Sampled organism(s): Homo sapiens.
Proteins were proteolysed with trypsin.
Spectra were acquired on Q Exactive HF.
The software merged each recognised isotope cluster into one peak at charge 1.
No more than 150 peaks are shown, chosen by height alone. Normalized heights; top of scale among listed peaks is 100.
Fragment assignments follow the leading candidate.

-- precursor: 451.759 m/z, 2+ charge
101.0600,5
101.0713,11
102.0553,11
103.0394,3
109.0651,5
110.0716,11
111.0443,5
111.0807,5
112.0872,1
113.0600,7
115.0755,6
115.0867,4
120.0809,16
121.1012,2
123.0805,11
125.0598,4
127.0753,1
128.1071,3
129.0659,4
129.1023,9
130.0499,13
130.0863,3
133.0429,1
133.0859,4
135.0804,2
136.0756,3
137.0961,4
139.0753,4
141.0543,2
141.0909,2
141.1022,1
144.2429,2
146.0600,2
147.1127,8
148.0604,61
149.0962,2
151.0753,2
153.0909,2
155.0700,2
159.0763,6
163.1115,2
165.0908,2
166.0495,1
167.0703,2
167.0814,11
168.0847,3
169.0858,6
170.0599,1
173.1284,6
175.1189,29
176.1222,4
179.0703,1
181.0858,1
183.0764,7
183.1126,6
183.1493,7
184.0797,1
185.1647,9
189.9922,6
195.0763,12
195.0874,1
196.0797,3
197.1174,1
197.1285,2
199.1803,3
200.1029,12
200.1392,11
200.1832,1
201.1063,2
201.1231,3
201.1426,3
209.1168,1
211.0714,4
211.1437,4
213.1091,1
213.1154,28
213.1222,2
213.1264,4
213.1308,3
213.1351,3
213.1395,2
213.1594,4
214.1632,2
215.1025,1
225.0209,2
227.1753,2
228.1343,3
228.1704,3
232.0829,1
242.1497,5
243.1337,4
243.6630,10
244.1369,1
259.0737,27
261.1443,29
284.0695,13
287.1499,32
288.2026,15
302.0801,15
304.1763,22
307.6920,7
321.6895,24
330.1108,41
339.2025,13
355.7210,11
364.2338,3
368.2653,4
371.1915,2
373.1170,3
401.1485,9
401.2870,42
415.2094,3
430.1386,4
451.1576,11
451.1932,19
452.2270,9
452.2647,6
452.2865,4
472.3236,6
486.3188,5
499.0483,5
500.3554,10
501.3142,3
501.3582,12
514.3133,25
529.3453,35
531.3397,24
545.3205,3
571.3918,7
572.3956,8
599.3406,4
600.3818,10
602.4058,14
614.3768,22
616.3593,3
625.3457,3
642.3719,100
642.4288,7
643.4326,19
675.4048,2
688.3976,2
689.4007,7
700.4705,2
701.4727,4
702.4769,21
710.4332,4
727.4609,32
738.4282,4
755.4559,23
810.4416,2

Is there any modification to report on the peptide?
None.

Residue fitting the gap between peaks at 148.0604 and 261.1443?
The step is 113.0839; leucine or isoleucine (L/I) has residue mass 113.0841 and matches it.

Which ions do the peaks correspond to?
imm(Q) (101.07) | imm(E) (102.06) | imm(R-NH3) (112.09) | imm(F) (120.08) | y(1)-H2O+ (130.05) | y(1)+ (148.06) | y(2)-H2O+ (243.13) | y(2)-H2O+ isotope (244.14) | y(2)+ (261.14) | b(2)-NH3+ (287.15) | b(2)+ (304.18) | b(5)++ (321.69) | PLQ internal (339.20) | y(3)-H2O+ (371.19) | PLQL internal (452.29) | a(4)+ (486.32) | b(4)+ (514.31) | y(5)+ (599.34) | a(5)+ (614.38) | b(5)-NH3+ (625.35) | b(5)+ (642.37) | a(6)+ (727.46) | b(6)-NH3+ (738.43) | b(6)+ (755.46)

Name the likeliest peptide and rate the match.
FRPLQLE
Posterior probability: 90%

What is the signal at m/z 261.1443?
The peak at m/z 261.1443 belongs to y(2)+, i.e. the last 2 residues (LE), charge 1+.

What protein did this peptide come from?
ATP-dependent DNA helicase Q1 (RECQL, P46063), residues 92 to 98.

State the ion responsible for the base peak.
m/z: 642.3719 | Ion: b(5)+ | Description: the first 5 residues (FRPLQ), charge 1+